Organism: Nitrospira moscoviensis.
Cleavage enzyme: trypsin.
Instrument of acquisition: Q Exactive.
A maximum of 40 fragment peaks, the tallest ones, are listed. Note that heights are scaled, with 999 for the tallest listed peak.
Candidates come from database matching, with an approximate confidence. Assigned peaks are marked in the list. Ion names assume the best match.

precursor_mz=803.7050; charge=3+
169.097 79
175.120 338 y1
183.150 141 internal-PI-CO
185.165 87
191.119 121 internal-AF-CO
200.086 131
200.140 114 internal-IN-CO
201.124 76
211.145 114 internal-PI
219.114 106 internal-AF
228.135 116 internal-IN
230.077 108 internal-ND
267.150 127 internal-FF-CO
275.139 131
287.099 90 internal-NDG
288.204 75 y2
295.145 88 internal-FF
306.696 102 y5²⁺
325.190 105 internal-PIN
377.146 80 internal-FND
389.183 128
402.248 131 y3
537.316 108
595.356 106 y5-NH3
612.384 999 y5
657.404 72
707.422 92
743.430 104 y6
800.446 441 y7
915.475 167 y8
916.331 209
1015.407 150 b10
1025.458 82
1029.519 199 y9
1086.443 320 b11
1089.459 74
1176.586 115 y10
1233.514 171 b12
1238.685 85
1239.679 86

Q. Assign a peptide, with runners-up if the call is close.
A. GFDADHGTDVAFFNDGMPINLR
Confidence: 99%
Alternatives: n/a

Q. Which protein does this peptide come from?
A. Putative TonB-dependent receptor (NITMOv2_0566, A0A0K2G8T2), residues 98 to 119.

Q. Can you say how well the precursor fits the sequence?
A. Theoretical m/z = 803.7025, thus error = +3.2 ppm.